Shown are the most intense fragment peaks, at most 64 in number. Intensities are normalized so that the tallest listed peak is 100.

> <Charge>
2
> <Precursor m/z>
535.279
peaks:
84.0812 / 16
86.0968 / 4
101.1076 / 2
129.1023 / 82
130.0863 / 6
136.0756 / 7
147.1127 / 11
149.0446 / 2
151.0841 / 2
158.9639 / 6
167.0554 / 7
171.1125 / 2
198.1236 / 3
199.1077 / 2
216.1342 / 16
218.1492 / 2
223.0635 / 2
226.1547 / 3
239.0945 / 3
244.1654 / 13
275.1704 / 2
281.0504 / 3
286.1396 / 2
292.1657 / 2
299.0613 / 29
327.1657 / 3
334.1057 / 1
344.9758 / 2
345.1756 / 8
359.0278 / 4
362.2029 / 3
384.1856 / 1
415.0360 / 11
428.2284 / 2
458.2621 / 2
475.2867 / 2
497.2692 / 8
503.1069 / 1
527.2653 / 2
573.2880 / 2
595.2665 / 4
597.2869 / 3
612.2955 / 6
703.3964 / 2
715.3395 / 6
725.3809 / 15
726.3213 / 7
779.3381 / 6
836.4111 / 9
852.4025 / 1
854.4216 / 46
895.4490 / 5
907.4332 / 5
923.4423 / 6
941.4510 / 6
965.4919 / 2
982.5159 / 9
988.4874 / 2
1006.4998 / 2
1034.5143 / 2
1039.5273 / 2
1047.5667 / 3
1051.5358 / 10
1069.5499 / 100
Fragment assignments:
* 84.0812 = Imm-K-NH3
* 86.0968 = Imm-L/I
* 101.1076 = Imm-K
* 129.1023 = y1-H2O
* 130.0863 = y1-NH3
* 147.1127 = y1
* 198.1236 = b2-H2O
* 199.1077 = b2-NH3
* 216.1342 = b2
* 218.1492 = y2
* 275.1704 = y3
* 327.1657 = b3-H2O
* 345.1756 = b3
* 362.2029 = y4
* 458.2621 = b4
* 475.2867 = y5
* 595.2665 = b5
* 612.2955 = y6
* 725.3809 = y7
* 836.4111 = y8-H2O
* 852.4025 = b8
* 854.4216 = y8
* 895.4490 = a9
* 923.4423 = b9
* 965.4919 = y9-NH3
* 982.5159 = y9
* 1069.5499 = p
Interpretation: SKEIDISGAK with a sodium ion in place of a proton (+21.982 Da) (unlocalised), 90%
Species: Nitrososphaera viennensis

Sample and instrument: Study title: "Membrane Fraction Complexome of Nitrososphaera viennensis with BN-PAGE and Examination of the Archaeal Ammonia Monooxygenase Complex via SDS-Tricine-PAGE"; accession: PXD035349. Sample source (organism): Nitrososphaera viennensis EN76. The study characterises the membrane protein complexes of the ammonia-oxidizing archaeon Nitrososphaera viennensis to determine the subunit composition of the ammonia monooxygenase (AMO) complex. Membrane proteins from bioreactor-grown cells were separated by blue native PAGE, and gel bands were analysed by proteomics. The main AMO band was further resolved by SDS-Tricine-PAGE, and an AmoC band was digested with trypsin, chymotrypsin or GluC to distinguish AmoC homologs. Sample details: strain: EN76; material: membrane fraction; medium: freshwater medium with ammonium chloride and pyruvate; setting: continuous bioreactor culture; extract: n-dodecyl-beta-D-maltoside solubilised membrane proteins, gel bands. Proteins were digested with trypsin. What were the spectra measured on? Q Exactive HF. Fragment peaks have been charge-reduced to 1+ wherever their charge could be determined.